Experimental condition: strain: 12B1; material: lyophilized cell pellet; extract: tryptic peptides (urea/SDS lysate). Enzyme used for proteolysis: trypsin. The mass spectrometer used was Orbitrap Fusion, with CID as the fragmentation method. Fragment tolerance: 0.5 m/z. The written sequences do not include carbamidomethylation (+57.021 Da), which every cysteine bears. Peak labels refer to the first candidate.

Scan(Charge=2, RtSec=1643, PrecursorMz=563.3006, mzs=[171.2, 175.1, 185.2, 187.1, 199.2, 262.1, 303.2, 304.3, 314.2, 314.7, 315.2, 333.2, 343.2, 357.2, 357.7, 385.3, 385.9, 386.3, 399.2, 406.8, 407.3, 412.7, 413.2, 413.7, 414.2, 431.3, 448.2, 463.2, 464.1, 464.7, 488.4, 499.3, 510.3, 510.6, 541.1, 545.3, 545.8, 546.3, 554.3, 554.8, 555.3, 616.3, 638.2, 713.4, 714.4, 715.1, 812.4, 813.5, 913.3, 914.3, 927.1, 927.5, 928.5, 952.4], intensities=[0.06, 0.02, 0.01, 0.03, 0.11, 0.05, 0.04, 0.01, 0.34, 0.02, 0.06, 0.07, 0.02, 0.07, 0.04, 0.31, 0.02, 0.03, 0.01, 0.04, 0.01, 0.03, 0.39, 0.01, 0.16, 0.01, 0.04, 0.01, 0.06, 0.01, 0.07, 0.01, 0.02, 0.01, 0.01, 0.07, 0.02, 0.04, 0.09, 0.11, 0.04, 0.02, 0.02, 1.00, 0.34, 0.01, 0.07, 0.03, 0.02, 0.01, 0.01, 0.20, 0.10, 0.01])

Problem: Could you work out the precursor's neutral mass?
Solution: 1124.587 Da, found by subtracting 1.00728 from the m/z and multiplying the difference by 2.

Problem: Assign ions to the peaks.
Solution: a2 at 171.2 | y1 at 175.1 | b2 at 199.2 | y2 at 303.2 | b3 at 314.2 | y6^2 at 357.2 | a4 at 385.3 | y7^2 at 406.8 | b4 at 413.2 | y3 at 431.3 | y4 at 488.4 | b5 at 510.3 | p-18^2 at 554.3 | y5 at 616.3 | y6 at 713.4 | y6 13C at 714.4 | y7 at 812.4 | y7 13C at 813.5 | y8 at 927.5 | y8 13C at 928.5

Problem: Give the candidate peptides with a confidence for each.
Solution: VVDVPQGQQR, 99%

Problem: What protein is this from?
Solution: Protein kinase domain-containing protein (AB1Y20_017186, A0AB34IAC3), residues 559 to 568.

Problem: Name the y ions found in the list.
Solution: y1, y2, y3, y4, y5, y6, y7 and y8.

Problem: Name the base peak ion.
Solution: It is y6 at m/z 713.4: the last 6 residues (PQGQQR), charge 1+.